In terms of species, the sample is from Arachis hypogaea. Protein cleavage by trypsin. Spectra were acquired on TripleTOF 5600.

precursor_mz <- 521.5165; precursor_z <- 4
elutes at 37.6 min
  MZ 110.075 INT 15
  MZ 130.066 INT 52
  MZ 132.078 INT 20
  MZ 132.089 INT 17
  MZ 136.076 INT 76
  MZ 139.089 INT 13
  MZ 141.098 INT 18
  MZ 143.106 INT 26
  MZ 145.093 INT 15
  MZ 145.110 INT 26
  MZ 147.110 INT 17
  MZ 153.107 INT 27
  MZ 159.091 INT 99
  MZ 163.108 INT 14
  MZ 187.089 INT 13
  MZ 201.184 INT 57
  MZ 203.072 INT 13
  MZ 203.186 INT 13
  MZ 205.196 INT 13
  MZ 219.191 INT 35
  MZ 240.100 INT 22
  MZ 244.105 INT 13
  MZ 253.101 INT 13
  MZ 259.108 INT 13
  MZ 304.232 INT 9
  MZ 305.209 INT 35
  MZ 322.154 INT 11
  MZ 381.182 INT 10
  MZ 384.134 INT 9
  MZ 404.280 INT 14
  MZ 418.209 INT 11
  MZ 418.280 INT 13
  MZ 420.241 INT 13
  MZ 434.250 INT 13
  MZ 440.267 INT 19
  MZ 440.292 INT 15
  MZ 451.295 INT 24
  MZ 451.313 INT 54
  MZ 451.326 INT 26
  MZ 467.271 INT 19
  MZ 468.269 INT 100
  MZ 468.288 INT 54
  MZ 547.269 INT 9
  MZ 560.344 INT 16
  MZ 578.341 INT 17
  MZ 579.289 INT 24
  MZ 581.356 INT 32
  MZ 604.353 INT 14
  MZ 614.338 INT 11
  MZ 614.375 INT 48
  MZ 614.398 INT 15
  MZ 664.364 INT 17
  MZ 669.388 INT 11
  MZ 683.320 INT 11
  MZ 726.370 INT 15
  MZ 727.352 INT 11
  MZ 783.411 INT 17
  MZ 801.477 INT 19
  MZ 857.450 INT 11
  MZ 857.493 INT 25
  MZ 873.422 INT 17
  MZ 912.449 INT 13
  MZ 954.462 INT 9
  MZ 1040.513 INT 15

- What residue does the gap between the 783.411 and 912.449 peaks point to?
  The residue mass of glutamate (E) is 129.043, which matches the gap of 129.038.

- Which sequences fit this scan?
    [+304.2054]-YISDEQWGWYK[+304.2054] | almost certain

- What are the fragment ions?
  136.076 Y immonium, 159.091 W immonium, 305.209 cleaved tag, 451.313 y1, 468.269 b1, 581.356 b2, 614.375 y2, 783.411 b4, 912.449 b5, 1040.513 b6

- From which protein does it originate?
  aminobutyraldehyde dehydrogenase (Ahy_B05g076147, A0A444Z2N9), residues 488 to 498 (shared; other genes: 1).